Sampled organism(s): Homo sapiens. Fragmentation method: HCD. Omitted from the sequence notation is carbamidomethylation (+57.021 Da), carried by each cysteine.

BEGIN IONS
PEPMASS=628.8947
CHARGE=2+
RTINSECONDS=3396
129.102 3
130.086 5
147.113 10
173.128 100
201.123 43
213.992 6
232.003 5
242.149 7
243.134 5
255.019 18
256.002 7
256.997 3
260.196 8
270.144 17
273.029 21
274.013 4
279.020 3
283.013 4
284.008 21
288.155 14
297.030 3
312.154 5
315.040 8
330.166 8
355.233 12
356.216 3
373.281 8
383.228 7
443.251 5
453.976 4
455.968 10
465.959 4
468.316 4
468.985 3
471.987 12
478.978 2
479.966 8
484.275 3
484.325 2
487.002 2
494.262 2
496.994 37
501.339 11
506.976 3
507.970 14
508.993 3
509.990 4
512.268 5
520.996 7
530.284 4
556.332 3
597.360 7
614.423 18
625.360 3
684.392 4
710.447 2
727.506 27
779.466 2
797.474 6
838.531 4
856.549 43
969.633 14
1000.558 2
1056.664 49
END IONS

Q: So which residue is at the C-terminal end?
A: That is lysine (K).

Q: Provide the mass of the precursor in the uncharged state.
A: It comes to 1255.775 Da, via (m/z − 1.00728) × 2.

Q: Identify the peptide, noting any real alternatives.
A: SLSLEILQIIK
How sure: 99%
Runners-up: none found

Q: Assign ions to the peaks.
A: 173.128 = a2 | 1056.664 = y9 | 856.549 = y7 | 201.123 = b2 | 727.506 = y6 | 614.423 = y5 | 270.144 = b3-H2O | 288.155 = b3 | 969.633 = y8 | 355.233 = int ILQ | 501.339 = y4 | 147.113 = y1 | 260.196 = y2 | 373.281 = y3 | 330.166 = int SLE | 383.228 = b4-H2O | 242.149 = int LQ | 443.251 = int LSLE | 312.154 = int SLE-H2O | 243.134 = int LE | 130.086 = y1-NH3 | 512.268 = b5-H2O | 468.316 = int ILQI | 838.531 = y7-H2O | 530.284 = b5 | 129.102 = y1-H2O | 356.216 = int LEI | 484.275 = int EILQ | 625.360 = b6-H2O

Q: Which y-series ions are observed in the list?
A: y1, y2, y3, y4, y5, y6, y7, y8 and y9.

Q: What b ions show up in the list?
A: b2, b3 and b5.

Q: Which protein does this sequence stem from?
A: Signal recognition particle subunit SRP68 (SRP68, Q9UHB9), residues 57 to 67.

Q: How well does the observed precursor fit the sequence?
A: The theoretical m/z is 628.8948, which gives an error of -0.2 ppm.